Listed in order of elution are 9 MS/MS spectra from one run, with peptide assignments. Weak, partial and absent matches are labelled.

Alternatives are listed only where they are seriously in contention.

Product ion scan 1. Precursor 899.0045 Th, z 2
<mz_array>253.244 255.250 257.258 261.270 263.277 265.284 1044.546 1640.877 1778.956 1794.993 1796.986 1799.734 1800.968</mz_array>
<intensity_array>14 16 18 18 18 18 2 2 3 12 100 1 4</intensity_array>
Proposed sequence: (tmtpro)-TSLFSGSSSSTK(tmtpro) (confidence 60%)
Ion assignments: 1044.546 = y8, 1796.986 = prec

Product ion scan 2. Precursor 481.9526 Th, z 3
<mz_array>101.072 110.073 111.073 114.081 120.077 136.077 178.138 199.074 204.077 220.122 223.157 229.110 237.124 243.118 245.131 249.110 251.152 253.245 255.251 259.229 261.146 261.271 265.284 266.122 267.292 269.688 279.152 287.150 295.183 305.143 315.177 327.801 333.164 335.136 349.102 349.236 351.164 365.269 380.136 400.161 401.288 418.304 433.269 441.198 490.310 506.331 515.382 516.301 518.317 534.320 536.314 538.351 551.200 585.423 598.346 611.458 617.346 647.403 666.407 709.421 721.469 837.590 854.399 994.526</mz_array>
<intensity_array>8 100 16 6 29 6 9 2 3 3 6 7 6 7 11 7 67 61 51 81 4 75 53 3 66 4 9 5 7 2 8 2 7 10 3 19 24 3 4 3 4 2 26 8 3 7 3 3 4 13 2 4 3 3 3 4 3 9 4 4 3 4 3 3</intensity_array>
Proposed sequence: (tmtpro)-QTLMQHILR (confidence 98%)
Ion assignments: 401.288 = y3, 538.351 = y4, 666.407 = y5, 433.269 = b1, 534.320 = b2, 647.403 = b3, 516.301 = b2-H2O, 506.331 = a2, 101.072 = imm(Q), 110.073 = imm(H)

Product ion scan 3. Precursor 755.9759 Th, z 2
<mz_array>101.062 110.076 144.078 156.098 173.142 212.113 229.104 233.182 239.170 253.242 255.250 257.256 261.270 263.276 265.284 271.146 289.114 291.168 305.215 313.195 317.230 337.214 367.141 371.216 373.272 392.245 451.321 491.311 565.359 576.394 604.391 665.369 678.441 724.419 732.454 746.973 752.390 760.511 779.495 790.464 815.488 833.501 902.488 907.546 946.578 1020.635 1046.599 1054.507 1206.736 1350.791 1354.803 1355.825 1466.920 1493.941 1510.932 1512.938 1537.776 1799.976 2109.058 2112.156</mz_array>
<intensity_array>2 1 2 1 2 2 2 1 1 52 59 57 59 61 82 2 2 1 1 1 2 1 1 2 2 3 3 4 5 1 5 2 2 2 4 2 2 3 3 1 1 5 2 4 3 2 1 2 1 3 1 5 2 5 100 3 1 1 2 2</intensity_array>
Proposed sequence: (tmtpro)-SVLQTINK(tmtpro) (confidence 90%)
Ion assignments: 451.321 = y1, 565.359 = y2, 678.441 = y3, 779.495 = y4, 907.546 = y5, 1020.635 = y6, 392.245 = b1, 491.311 = b2, 604.391 = b3, 732.454 = b4, 833.501 = b5, 946.578 = b6, 815.488 = b5-H2O, 576.394 = a3, 746.973 = prec-H2O++, 1510.932 = prec, 305.215 = tag ion

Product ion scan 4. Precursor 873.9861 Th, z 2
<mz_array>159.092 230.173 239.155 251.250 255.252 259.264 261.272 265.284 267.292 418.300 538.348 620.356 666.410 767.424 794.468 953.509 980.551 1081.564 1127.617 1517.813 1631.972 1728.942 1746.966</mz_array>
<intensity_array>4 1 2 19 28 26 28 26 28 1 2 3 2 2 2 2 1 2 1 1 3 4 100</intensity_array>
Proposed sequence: (tmtpro)-LSDFWQQSK(tmtpro) (confidence 90%)
Ion assignments: 538.348 = y2, 666.410 = y3, 794.468 = y4, 980.551 = y5, 1127.617 = y6, 418.300 = b1, 620.356 = b3, 767.424 = b4, 953.509 = b5, 1081.564 = b6, 1746.966 = prec, 159.092 = imm(W)

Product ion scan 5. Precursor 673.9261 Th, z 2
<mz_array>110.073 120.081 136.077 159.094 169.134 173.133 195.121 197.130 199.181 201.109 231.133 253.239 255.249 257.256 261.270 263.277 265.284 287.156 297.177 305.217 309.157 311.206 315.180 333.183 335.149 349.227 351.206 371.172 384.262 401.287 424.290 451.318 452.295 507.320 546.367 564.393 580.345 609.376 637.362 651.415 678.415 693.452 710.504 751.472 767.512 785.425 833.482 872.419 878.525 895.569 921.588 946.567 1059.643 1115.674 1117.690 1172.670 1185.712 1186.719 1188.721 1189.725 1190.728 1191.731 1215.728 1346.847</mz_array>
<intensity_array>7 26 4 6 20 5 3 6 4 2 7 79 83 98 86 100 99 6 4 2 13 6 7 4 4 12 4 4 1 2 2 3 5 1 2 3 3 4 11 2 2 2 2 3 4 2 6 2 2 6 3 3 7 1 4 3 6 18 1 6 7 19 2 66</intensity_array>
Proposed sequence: (tmtpro)-FQGPVLLIR (confidence 90%)
Ion assignments: 401.287 = y3, 767.512 = y7, 384.262 = y7++, 895.569 = y8, 580.345 = b2, 637.362 = b3, 833.482 = b5, 946.567 = b6, 1059.643 = b7, 424.290 = a1, 1346.847 = prec, 120.081 = imm(F)

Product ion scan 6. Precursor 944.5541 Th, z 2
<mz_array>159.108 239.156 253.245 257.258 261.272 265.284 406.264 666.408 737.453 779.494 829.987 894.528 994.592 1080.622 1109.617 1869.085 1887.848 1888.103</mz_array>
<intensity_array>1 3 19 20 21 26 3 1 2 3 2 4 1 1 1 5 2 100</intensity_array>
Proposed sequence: (tmtpro)-TLAFASVDLTNK(tmtpro) (confidence 90%)
Ion assignments: 666.408 = y3, 779.494 = y4, 894.528 = y5, 1080.622 = y7, 406.264 = b1, 737.453 = b4, 994.592 = b7, 1109.617 = b8, 1888.103 = prec

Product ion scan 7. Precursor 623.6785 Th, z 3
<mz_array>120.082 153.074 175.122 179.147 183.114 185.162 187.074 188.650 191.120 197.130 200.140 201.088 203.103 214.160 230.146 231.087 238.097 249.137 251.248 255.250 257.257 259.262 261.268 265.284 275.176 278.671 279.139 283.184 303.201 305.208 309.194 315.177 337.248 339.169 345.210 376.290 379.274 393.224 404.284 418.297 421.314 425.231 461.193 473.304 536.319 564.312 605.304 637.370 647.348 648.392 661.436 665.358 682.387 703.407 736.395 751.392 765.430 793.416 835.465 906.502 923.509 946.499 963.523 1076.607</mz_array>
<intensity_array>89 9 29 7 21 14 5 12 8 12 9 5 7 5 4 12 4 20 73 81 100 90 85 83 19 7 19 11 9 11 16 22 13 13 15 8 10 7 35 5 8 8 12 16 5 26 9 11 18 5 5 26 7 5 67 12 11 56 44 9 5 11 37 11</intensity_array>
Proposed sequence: (tmtpro)-VC(cam)TQLQVLTEAFR (confidence 99%)
Ion assignments: 393.224 = y3, 736.395 = y6, 835.465 = y7, 963.523 = y8, 1076.607 = y9, 404.284 = b1, 564.312 = b2, 665.358 = b3, 793.416 = b4, 906.502 = b5, 605.304 = y5-H2O, 946.499 = y8-NH3, 647.348 = b3-H2O, 376.290 = a1, 536.319 = a2, 637.370 = a3, 120.082 = imm(F)

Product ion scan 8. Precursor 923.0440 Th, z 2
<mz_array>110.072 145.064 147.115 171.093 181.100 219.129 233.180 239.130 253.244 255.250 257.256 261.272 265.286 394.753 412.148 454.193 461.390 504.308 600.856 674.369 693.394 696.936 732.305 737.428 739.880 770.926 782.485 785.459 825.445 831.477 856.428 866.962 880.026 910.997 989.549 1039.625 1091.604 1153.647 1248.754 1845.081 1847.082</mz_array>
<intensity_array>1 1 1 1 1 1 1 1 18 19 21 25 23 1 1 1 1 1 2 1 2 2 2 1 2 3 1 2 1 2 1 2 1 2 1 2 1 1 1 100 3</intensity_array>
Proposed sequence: (tmtpro)-AQMLGLFDTLK(tmtpro) (confidence 60%)
Ion assignments: 504.308 = b2, 1845.081 = prec

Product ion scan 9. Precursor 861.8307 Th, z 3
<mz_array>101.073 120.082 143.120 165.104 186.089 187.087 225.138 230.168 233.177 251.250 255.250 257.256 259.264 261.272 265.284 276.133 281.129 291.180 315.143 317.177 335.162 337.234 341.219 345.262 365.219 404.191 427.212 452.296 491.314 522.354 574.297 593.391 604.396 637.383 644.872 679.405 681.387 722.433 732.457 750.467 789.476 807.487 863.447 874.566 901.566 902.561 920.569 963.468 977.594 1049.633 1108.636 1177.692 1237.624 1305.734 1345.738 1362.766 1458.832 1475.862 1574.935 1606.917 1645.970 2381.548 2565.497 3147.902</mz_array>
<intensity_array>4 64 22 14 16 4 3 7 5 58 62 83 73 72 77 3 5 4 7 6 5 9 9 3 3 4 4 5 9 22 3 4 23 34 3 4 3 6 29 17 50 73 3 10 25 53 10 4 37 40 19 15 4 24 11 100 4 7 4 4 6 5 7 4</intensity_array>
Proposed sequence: (tmtpro)-SVIQGLFQQGLMGIGIDAK(tmtpro) (confidence 99%)
Ion assignments: 522.354 = y2, 637.383 = y3, 750.467 = y4, 807.487 = y5, 920.569 = y6, 977.594 = y7, 1108.636 = y8, 491.314 = b2, 604.396 = b3, 732.457 = b4, 789.476 = b5, 902.561 = b6, 1049.633 = b7, 1177.692 = b8, 1305.734 = b9, 1362.766 = b10, 1475.862 = b11, 1345.738 = b10-NH3, 1458.832 = b11-NH3, 874.566 = a6, 186.089 = internal-QG, 276.133 = internal-FQ, 341.219 = internal-VIQ, 404.191 = internal-FQQ, 120.082 = imm(F)

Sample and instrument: The sample is from Cricetulus griseus. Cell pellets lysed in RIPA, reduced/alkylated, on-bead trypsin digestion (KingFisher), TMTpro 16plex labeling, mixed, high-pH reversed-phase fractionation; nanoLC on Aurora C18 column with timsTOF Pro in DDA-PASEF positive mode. The sample: run type: fraction series; strain: CHO-K1 GS; material: cells; extract: tryptic peptides, high pH reversed-phase fraction; fraction: fraction 4. Protease: trypsin. Acquisition was done on timsTOF Pro.